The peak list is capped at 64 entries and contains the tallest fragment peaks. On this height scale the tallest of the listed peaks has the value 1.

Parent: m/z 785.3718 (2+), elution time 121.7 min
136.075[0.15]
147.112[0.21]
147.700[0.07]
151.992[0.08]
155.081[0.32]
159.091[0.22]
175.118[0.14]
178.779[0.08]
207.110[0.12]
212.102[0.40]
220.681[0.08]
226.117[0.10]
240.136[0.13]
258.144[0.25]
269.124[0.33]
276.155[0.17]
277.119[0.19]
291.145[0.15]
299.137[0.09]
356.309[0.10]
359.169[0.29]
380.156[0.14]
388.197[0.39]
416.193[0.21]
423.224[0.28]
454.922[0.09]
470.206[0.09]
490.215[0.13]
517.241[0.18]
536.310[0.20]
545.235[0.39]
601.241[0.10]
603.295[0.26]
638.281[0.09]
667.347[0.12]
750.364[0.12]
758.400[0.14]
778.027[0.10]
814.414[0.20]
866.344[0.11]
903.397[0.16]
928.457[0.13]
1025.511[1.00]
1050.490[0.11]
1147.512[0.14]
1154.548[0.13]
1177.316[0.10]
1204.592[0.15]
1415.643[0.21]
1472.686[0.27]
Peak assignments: [(1025.511, "y(8)"), (212.102, "b(3)"), (545.235, "b(6)"), (388.197, "a(5)"), (269.124, "b(4)"), (155.081, "b(2)"), (359.169, "internal-PNF"), (423.224, "y(3)"), (1472.686, "y(13)"), (603.295, "internal-PNFML"), (258.144, "y(2)-H2O"), (416.193, "b(5)"), (147.112, "y(1)"), (536.310, "y(4)"), (814.414, "y(6)"), (277.119, "internal-FE"), (517.241, "a(6)"), (276.155, "y(2)"), (903.397, "b(9)"), (1147.512, "b(11)"), (928.457, "y(7)"), (1154.548, "y(9)"), (750.364, "internal-PNFMLF"), (667.347, "y(5)")]
Suggested sequence: PGGGFEPNFMLFEK [firm]
Elemental formula: C74H104N16O20S; Mass error: -2.7 ppm; Matched intensity: 68%; Source protein: Glutathione peroxidase 1 (GPX1, P07203); Organism: Homo sapiens; Stretches of unproven order: none

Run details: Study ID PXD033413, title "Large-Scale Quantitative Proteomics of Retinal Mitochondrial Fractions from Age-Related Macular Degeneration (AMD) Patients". Taxonomy: Homo sapiens. Recorded for this sample: material: retinal pigment epithelium, organelle-enriched fraction; clinical group: early AMD (Minnesota Grading System stage 2). Digestion protease: trypsin. Measured on Orbitrap Fusion Lumos.